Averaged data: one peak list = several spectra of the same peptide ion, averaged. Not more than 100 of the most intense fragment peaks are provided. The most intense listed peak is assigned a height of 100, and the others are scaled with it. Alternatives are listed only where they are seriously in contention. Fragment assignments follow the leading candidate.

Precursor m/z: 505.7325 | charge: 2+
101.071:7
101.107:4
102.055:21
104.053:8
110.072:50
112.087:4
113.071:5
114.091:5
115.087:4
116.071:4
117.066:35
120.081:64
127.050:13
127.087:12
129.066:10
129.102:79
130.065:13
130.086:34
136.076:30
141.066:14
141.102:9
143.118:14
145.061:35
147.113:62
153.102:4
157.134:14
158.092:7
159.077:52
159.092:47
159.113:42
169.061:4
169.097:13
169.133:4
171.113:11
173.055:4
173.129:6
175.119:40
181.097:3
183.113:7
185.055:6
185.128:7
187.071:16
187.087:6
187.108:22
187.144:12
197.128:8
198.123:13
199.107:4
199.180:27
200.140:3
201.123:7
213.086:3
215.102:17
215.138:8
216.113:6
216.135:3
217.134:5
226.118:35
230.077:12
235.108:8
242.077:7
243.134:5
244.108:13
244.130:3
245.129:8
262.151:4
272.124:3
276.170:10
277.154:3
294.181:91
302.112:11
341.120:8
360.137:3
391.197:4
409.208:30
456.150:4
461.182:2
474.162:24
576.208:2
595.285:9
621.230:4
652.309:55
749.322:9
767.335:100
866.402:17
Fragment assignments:
m/z 101.107: imm. K
m/z 117.066: a2
m/z 120.081: imm. F
m/z 127.050: b2-H2O
m/z 129.102: y1-H2O
m/z 130.086: y1-NH3
m/z 145.061: b2
m/z 147.113: y1
m/z 159.092: imm. W
m/z 159.113: internal-SV-CO
m/z 169.097: internal-SV-H2O
m/z 173.055: internal-DG
m/z 187.108: internal-SV
m/z 215.102: internal-VD
m/z 216.113: internal-GW-CO
m/z 216.135: a3
m/z 226.118: b3-H2O
m/z 244.108: internal-GW
m/z 244.130: b3
m/z 272.124: internal-VDG
m/z 276.170: y2-H2O
m/z 277.154: y2-NH3
m/z 294.181: y2
m/z 302.112: internal-WD
m/z 391.197: y3-H2O
m/z 409.208: y3
m/z 474.162: internal-DGWD
m/z 595.285: y4
m/z 652.309: y5
m/z 749.322: y6-H2O
m/z 767.335: y6
m/z 866.402: y7
What it could be: {"GSVDGWDFK": "almost certain, 99%"}
Explained intensity: 62%
Bond coverage: 7 of 8
Residues the ladder does not order: G1-S2

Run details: The sample was obtained from Escherichia coli. For these spectra the fragmentation method was HCD.